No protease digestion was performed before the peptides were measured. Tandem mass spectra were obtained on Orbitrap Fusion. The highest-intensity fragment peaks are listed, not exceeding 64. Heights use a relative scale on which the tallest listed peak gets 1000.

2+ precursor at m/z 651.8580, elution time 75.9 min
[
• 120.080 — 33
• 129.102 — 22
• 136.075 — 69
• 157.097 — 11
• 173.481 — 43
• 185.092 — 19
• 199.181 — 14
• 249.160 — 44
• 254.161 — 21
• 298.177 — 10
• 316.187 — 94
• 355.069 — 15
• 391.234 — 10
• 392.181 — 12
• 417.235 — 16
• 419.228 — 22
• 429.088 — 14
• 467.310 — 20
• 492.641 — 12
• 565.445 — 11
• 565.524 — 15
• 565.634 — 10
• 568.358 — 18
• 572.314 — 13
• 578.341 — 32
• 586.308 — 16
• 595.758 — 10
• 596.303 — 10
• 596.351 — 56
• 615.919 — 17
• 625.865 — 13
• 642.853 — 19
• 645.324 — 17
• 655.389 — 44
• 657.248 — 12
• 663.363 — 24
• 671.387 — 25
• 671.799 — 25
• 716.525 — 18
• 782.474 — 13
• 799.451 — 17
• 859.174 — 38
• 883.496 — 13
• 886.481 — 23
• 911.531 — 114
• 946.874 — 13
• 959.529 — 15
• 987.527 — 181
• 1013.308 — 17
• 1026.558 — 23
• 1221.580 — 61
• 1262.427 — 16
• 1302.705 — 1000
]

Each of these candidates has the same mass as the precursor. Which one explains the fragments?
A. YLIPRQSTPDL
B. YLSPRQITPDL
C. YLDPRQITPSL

C, peptide YLDPRQITPSL. The matched b and y ions number 3 for A, 3 for B and 8 for C.

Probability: 99%
Annotation: 136.075 (immonium Y); 249.160 (a2); 298.177 (y3-H2O); 316.187 (y3); 392.181 (b3); 417.235 (y4); 586.308 (b10(2+)); 596.351 (internal PRQIT); 642.853 (parent-H2O(2+)); 886.481 (b7); 911.531 (y8); 959.529 (a8); 987.527 (b8); 1026.558 (y9); 1302.705 (parent)